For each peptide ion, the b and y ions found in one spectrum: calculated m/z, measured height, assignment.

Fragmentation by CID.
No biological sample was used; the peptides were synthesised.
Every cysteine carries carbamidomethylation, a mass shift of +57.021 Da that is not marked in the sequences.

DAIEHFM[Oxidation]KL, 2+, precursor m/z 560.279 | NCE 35
860.361 [999] <b7>
467.247 [967] <y7^2>
502.765 [838] <y8^2>
691.360 [838] <y5>
820.402 [838] <y6>
260.197 [387] <y2>
713.325 [354] <b6>
494.731 [322] <b8^2>
300.155 [258] <b3>
407.232 [258] <y3>
566.257 [226] <b5>
187.071 [161] <b2>
933.486 [161] <y7>
988.456 [161] <b8>
346.183 [129] <y5^2>
410.705 [129] <y6^2>
429.198 [129] <b4>
554.301 [64] <y4>
430.684 [32] <b7^2>

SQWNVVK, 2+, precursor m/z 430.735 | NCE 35
645.372 [999] <y5>
216.098 [370] <b2>
459.293 [80] <y4>
714.357 [70] <b6>
246.181 [50] <y2>
387.219 [50] <y6^2>
402.177 [50] <b3>
147.113 [40] <y1>
615.289 [40] <b5>
345.250 [20] <y3>
516.220 [10] <b4>

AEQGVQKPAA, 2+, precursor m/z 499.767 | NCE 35
399.727 [999] <y8^2>
386.167 [599] <b4>
485.235 [529] <b5>
514.298 [490] <y5>
613.294 [490] <b6>
258.145 [480] <y3>
670.388 [460] <y7>
741.389 [360] <b7>
455.243 [310] <b9^2>
329.146 [180] <b3>
201.087 [150] <b2>
798.447 [130] <y8>
464.248 [100] <y9^2>
419.725 [90] <b8^2>
257.653 [50] <y5^2>
371.198 [20] <b7^2>
909.479 [20] <b9>
161.092 [10] <y2>

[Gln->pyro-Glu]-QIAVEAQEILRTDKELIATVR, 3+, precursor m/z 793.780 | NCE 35
993.055 [999] <y17^2>
928.534 [639] <y16^2>
929.578 [290] <y8>
893.015 [250] <y15^2>
828.986 [170] <y14^2>
651.380 [140] <y11^2>
672.440 [140] <y6>
764.464 [140] <y13^2>
559.356 [110] <y5>
707.922 [110] <y12^2>
801.483 [110] <y7>
854.449 [90] <b15^2>
1042.589 [90] <y18^2>
852.410 [80] <b8>
395.229 [70] <b4>
446.272 [60] <y4>
465.293 [60] <y8^2>
910.991 [60] <b16^2>
524.271 [50] <b5>
1450.754 [50] <b13>
296.160 [30] <b3>
595.309 [30] <b6>
1044.605 [30] <y9>
1078.578 [30] <b10>
1234.679 [30] <b11>
375.235 [20] <y3>
965.494 [20] <b9>
967.533 [20] <b17^2>
1145.652 [20] <y10>
573.330 [10] <y10^2>
1335.727 [10] <b12>

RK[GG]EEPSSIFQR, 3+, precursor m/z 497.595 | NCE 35
450.246 [999] <y3>
417.727 [759] <y7^2>
657.331 [669] <b4>
521.270 [579] <b8^2>
650.362 [470] <y5>
421.212 [460] <b6^2>
464.728 [350] <b7^2>
563.330 [320] <y4>
377.696 [310] <b5^2>
658.833 [250] <b10^2>
303.178 [130] <y2>
329.169 [120] <b4^2>
737.394 [120] <y6>
594.804 [110] <b9^2>
834.447 [110] <y7>
399.246 [90] <b2>
528.289 [90] <b3>
482.248 [70] <y8^2>
369.201 [60] <y6^2>
841.416 [50] <b6>
175.119 [40] <y1>
282.169 [40] <y4^2>
325.685 [30] <y5^2>
928.448 [30] <b7>
225.627 [20] <y3^2>
264.648 [20] <b3^2>
546.770 [10] <y9^2>
667.839 [10] <y10^2>
754.384 [10] <b5>

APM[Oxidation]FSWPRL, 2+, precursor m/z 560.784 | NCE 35
525.266 [999] <y8^2>
385.256 [410] <y3>
658.367 [320] <y5>
805.436 [310] <y6>
571.335 [240] <y4>
476.739 [230] <y7^2>
495.237 [190] <b8^2>
952.471 [150] <y7>
463.201 [100] <b4>
550.233 [90] <b5>
736.312 [70] <b6>
288.203 [40] <y2>
316.133 [40] <b3>
169.097 [10] <b2>

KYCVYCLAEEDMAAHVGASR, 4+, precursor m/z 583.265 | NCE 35
672.304 [999] <y13^2>
636.786 [819] <y12^2>
572.264 [729] <y11^2>
529.744 [420] <b8^2>
728.846 [390] <y14^2>
448.538 [380] <y13^3>
507.743 [340] <y10^2>
494.225 [330] <b7^2>
437.683 [300] <b6^2>
489.278 [270] <y5>
551.265 [240] <b4>
450.229 [160] <y9^2>
716.300 [160] <b11^2>
486.233 [150] <y14^3>
768.411 [150] <y8>
781.820 [150] <b12^2>
539.577 [140] <y15^3>
874.359 [130] <b6>
658.786 [120] <b10^2>
349.191 [110] <y7^2>
424.859 [110] <y12^3>
734.652 [110] <y19^3>
384.709 [100] <y8^2>
690.302 [100] <b18^3>
714.328 [100] <b5>
987.443 [100] <b7>
666.623 [90] <b17^3>
808.861 [90] <y15^2>
817.338 [90] <b13^2>
594.265 [80] <b9^2>
999.431 [80] <b17^2>
452.196 [70] <b3>
390.210 [60] <y4>
626.337 [60] <y6>
647.616 [60] <b16^3>
719.313 [60] <b19^3>
1058.480 [60] <b8>
357.668 [50] <b5^2>
680.297 [50] <y18^3>
313.672 [40] <y6^2>
381.845 [40] <y11^3>
697.374 [40] <y7>
890.393 [40] <y16^2>
921.386 [40] <b15^2>
209.450 [30] <y6^3>
233.130 [30] <y7^3>
262.151 [30] <y2>
852.857 [30] <b14^2>
939.927 [30] <y17^2>
1019.943 [30] <y18^2>
226.602 [20] <b3^2>
245.143 [20] <y5^2>
333.188 [20] <y3>
614.593 [20] <b15^3>
175.119 [10] <y1>
292.166 [10] <b2>
300.489 [10] <y9^3>
338.831 [10] <y10^3>
970.921 [10] <b16^2>

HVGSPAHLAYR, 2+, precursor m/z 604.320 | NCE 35
971.506 [999] <y9>
827.452 [310] <y7>
237.135 [270] <b2>
535.791 [220] <y10^2>
1070.574 [100] <y10>
381.188 [70] <b4>
914.484 [70] <y8>
409.219 [30] <y3>
522.303 [30] <y4>
659.362 [30] <y5>
799.421 [30] <b8>
338.182 [20] <y2>
414.230 [20] <y7^2>
486.257 [20] <y9^2>
686.337 [20] <b7>
1033.521 [20] <b10>
294.156 [10] <b3>
549.278 [10] <b6>
730.399 [10] <y6>
870.458 [10] <b9>

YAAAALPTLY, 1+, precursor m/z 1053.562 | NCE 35
872.488 [999] <b9>
493.266 [579] <y4>
561.303 [480] <b6>
759.404 [190] <b8>
606.350 [130] <y5>
448.219 [60] <b5>
819.461 [30] <y8>
658.356 [20] <b7>
677.387 [20] <y6>
748.424 [20] <y7>
377.182 [10] <b4>

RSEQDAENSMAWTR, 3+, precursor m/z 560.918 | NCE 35
533.283 [999] <y4>
462.246 [639] <y3>
509.215 [619] <b9^2>
610.254 [599] <b11^2>
664.324 [360] <y5>
574.735 [310] <b10^2>
687.306 [230] <b6>
703.294 [230] <b12^2>
276.167 [190] <y2>
616.269 [190] <b5>
816.348 [190] <b7>
751.356 [160] <y6>
408.678 [130] <b7^2>
865.398 [130] <y7>
465.699 [120] <b8^2>
753.818 [120] <b13^2>
501.242 [110] <b4>
344.156 [100] <b6^2>
433.203 [90] <y7^2>
332.665 [80] <y5^2>
930.391 [80] <b8>
497.724 [60] <y8^2>
1017.423 [50] <b9>
244.140 [40] <b2>
175.119 [30] <y1>
308.638 [30] <b5^2>
376.181 [30] <y6^2>
994.441 [30] <y8>
373.183 [20] <b3>
590.756 [20] <y10^2>
719.307 [20] <y12^2>
762.823 [20] <y13^2>
654.786 [10] <y11^2>
1219.501 [10] <b11>

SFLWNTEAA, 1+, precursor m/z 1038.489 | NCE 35
949.441 [999] <b8>
878.404 [617] <b7>
691.305 [220] <y6>
749.362 [191] <b6>
648.314 [162] <b5>
804.389 [132] <y7>
505.225 [103] <y5>
534.271 [73] <b4>
951.457 [73] <y8>
348.192 [29] <b3>

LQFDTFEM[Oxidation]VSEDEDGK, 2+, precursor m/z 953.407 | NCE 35
779.305 [999] <y7>
1154.452 [480] <y10>
1127.508 [450] <b9>
832.835 [440] <y14^2>
1664.663 [440] <y14>
1025.409 [360] <y9>
878.374 [350] <y8>
1402.568 [300] <y12>
1301.520 [280] <y11>
563.231 [260] <y5>
1517.595 [240] <y13>
692.273 [230] <y6>
881.404 [150] <b7>
752.361 [140] <b6>
896.865 [120] <y15^2>
1028.439 [120] <b8>
1343.582 [120] <b11>
1702.679 [100] <b14>
504.245 [90] <b4>
1214.540 [90] <b10>
1458.609 [90] <b12>
1587.652 [80] <b13>
448.204 [70] <y4>
319.161 [60] <y3>
389.218 [60] <b3>
605.293 [60] <b5>
701.788 [30] <y12^2>
651.264 [20] <y11^2>
1759.700 [20] <b15>
439.691 [10] <y8^2>

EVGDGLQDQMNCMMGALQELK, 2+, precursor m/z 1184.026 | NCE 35
1069.970 [999] <y19^2>
758.441 [769] <y7>
1294.595 [769] <y11>
1668.721 [549] <y14>
889.481 [509] <y8>
1425.636 [500] <y12>
1020.522 [370] <y9>
630.382 [360] <y5>
1553.694 [310] <y13>
1796.780 [240] <y15>
517.298 [200] <y4>
983.946 [200] <y17^2>
1119.505 [200] <y20^2>
1073.457 [180] <b10>
1609.611 [170] <b14>
1850.754 [130] <b17>
701.419 [120] <y6>
1737.670 [120] <b16>
814.358 [100] <b8>
1478.571 [100] <b13>
898.894 [90] <y15^2>
942.416 [80] <b9>
1347.530 [80] <b12>
389.239 [60] <y3>
699.331 [60] <b7>
955.436 [50] <y16^2>
1978.813 [50] <b18>
571.272 [40] <b6>
1041.460 [40] <y18^2>
1666.633 [40] <b15>
1966.885 [30] <y17>
458.188 [20] <b5>
834.864 [20] <y14^2>
777.351 [10] <y13^2>
1909.864 [10] <y16>

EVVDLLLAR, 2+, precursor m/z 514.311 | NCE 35
359.240 [999] <y3>
472.324 [749] <y4>
246.156 [549] <y2>
700.435 [400] <y6>
799.504 [310] <y7>
400.255 [280] <y7^2>
585.408 [190] <y5>
229.118 [120] <b2>
669.382 [80] <b6>
175.119 [70] <y1>
782.466 [70] <b7>
556.298 [60] <b5>
328.187 [50] <b3>
853.503 [30] <b8>
443.214 [20] <b4>